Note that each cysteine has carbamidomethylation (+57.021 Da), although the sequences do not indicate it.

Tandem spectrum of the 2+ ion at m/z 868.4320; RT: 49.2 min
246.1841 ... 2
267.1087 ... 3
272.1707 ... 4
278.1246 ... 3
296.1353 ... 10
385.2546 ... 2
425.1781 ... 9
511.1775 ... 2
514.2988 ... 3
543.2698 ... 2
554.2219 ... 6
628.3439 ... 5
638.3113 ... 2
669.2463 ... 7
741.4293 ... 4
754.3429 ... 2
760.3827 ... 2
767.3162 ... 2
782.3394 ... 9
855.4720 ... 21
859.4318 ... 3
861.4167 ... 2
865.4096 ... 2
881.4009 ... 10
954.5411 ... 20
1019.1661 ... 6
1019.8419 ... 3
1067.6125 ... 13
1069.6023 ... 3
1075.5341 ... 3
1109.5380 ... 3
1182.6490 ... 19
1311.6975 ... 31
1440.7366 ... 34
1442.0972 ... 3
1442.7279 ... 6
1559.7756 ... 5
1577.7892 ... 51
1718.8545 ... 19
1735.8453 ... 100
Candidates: {"SAHEEDLVNLNELPR": "firm"}
PTMs: none; Bond coverage: 12 of 14; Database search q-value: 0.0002; Residues whose order the peaks leave open: S1-A2, P14-R15
Marked peaks:
y(13) 1577.79
y(12) 1440.74
y(11) 1311.70
y(7) 855.47
y(8) 954.54
y(10) 1182.65
y(9) 1067.61
b(8) 881.40
b(3) 296.14
b(7) 782.34
b(4) 425.18
b(6) 669.25
b(5) 554.22
y(13)-H2O 1559.78
y(5) 628.34
y(2) 272.17
y(6) 741.43
b(3)-H2O 278.12
prec-H2O++ 859.43
internal HE 267.11
y(4) 514.30
y(3) 385.25
internal HEED 511.18
a(7) 754.34

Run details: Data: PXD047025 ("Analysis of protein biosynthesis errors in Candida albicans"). This sample is of Candida albicans origin. The sample: strain: T0; genotype: wild type; material: cells; medium: YPD; time: exponential phase (OD 1.0-1.5). Enzyme used for proteolysis: trypsin. Instrument of acquisition: Q Exactive.